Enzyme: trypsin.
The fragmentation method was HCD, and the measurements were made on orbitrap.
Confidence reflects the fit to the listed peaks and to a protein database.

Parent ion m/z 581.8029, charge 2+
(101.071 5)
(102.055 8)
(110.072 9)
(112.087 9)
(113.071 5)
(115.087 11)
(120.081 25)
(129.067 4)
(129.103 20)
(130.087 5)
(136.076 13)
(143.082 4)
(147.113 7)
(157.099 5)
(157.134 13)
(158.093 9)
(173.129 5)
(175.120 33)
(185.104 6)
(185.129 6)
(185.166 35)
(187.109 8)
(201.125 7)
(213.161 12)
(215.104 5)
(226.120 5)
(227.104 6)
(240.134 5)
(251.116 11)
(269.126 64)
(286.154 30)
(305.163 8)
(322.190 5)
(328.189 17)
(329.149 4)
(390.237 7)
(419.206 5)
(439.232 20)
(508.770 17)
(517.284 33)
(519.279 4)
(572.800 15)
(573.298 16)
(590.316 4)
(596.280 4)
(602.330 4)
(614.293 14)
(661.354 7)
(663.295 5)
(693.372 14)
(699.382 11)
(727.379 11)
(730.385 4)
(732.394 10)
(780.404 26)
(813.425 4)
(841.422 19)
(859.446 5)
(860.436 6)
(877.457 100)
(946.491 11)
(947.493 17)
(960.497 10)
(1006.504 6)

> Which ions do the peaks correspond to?
y1 +R at 175.120 | y2 +F at 322.190 | y6 at 693.372 | y7 +S at 780.404 | y8 +P at 877.457 | y8++ at 439.232 | y9++ +R at 517.284 | b2 +ER at 286.154 | b6 at 614.293 | b7 +I at 727.379 | b8 +N at 841.422 | y1-NH3 at 158.093 | y2-NH3 at 305.163 | y3-NH3 at 419.206 | y8-H2O at 859.446 | y8-NH3 at 860.436 | y9-NH3++ at 508.770 | b2-NH3 at 269.126 | b6-H2O at 596.280 | a1 at 102.055 | a7 at 699.382 | a8 at 813.425 | precursor-H2O++ at 572.800 | internal SI-CO at 173.129 | internal SI at 201.125 | internal PSGS at 329.149 | imm(R-NH3) at 112.087 | imm(F) at 120.081 | precursor-H2O++ isotope at 573.298

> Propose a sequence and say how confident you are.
{"ERPSGSINFR": "99%"}